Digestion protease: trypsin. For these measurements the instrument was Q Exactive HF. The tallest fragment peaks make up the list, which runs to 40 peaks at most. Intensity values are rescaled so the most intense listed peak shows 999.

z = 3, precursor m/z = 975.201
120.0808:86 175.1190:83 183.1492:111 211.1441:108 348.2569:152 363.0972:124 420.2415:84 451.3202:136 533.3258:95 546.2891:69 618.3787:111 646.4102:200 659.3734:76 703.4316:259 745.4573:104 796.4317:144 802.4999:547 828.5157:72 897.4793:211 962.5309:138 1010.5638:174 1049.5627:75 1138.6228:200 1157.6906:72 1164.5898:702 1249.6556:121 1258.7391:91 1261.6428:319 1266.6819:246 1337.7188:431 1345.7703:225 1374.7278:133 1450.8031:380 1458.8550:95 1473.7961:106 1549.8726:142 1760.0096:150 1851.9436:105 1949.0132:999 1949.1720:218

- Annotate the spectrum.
  b8+ at 1164.5898 | b5+ at 802.4999 | y11+ at 1337.7188 | y12+ at 1450.8031 | b9+ at 1261.6428 | b4+ at 703.4316 | y10+ at 1266.6819 | y7+ at 897.4793 | y9+ at 1138.6228 | b3+ at 646.4102 | y8+ at 1010.5638 | y15+ at 1760.0096 | y6+ at 796.4317 | y13+ at 1549.8726 | b6+ at 962.5309 | b10+ at 1374.7278 | int C(+57.02)SD at 363.0972 | y10-NH3+ at 1249.6556 | int PL-CO at 183.1492 | int PL at 211.1441 | b11+ at 1473.7961 | b2+ at 533.3258 | b1+ at 420.2415 | y1+ at 175.1190 | y5+ at 659.3734 | b7+ at 1049.5627 | y4+ at 546.2891

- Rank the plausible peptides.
  - (+304.21)-DILGVC(+57.02)SDPLVLAQQLTHIELER (confident, 99%)

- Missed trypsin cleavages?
  No.

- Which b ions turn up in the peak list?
  b1, b2, b3, b4, b5, b6, b7, b8, b9, b10 and b11.

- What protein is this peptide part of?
  RasGEF domain family, member 1A (Rasgef1a, A0ABK0LHK1), residues 290 to 312.